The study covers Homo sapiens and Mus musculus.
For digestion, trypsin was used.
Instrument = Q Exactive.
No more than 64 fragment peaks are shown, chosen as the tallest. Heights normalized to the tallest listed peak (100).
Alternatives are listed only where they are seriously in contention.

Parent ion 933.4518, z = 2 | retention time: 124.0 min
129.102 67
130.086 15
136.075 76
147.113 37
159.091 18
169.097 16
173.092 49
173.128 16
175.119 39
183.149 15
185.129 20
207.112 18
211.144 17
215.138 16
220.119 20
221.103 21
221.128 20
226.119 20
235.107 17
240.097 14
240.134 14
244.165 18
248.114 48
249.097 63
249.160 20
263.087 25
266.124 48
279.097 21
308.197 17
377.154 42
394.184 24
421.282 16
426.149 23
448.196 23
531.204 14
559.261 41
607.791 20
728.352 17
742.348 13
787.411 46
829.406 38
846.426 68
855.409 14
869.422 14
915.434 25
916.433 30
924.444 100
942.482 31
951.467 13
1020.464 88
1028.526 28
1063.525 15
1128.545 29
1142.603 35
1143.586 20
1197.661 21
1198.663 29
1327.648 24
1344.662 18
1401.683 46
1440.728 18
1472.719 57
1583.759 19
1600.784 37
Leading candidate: QHQAGSDSLLTGMAFFR
Assignment confidence: secure
Runners-up: none found
Chemical formula: C81H124N24O25S
Calculated mass: 1864.8890 Da
Share of listed intensity explained: 44%
Neutral mass: 1864.889 Da
Order taken from the database: S6-D7, S8-L9, G12-F16
Interpreted peaks:
  175.119 y1
  728.352 y6
  829.406 y7
  942.482 y8
  1142.603 y10
  1344.662 y12
  1401.683 y13
  1472.719 y14
  1600.784 y15
  869.422 y16^2+
  266.124 b2
  394.184 b3
  1327.648 y12-17
  1583.759 y15-17
  248.114 b2-18
  249.097 b2-17
  377.154 b3-17
  448.196 b4-17
  1020.464 b10-17
  924.444 parent-18^2+
  215.138 internal LT